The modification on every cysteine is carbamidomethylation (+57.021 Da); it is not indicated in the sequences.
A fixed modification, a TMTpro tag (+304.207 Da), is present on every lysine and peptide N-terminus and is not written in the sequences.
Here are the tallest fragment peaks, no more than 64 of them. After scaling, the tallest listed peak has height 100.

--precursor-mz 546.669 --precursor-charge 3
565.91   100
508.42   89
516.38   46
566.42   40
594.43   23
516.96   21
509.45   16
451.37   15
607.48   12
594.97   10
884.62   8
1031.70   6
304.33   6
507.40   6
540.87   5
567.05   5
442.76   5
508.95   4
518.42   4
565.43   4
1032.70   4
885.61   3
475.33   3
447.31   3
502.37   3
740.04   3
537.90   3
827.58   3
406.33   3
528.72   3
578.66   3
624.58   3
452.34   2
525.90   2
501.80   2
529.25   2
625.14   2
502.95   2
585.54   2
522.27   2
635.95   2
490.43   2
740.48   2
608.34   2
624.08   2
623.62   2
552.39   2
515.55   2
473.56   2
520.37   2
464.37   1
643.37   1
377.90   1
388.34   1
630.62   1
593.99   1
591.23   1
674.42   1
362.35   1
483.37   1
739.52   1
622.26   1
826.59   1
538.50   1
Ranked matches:
* FVLYGFVGK, 99%
Mods: only the fixed ones
Formula: C69[13C]14H126N12[15N]4O17
Calculated mass: 1636.9838 Da
Bonds covered: 5 of 8
Protein: Tenascin-X (TNXB, P22105)
Protein positions: 1128-1136
Species: Homo sapiens
Observed mass: 1636.985 Da
Stretches of unproven order: F1-Y4
Marked peaks:
304.33  y3^2
406.33  y5^2
451.37  y1
507.40  b6-18^2
508.42  y2
516.38  b6^2
565.91  b7^2
607.48  y3
608.34  y3+i
827.58  b4
884.62  b5
885.61  b5+i
1031.70  b6
1032.70  b6+i

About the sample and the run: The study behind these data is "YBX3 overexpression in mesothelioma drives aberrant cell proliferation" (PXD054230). The sample was taken from Homo sapiens. Sample details: material: cultured cells; extract: OOPS interface (RNA-bound proteins); mixed conditions: mesothelioma patient-derived cell lines 7T, 8T, 13T and healthy primary control cells. Peptides were produced with trypsin as the protease. Which instrument and fragmentation? Orbitrap Fusion Lumos and CID. Fragment masses are of low resolution, good to about 0.5 m/z.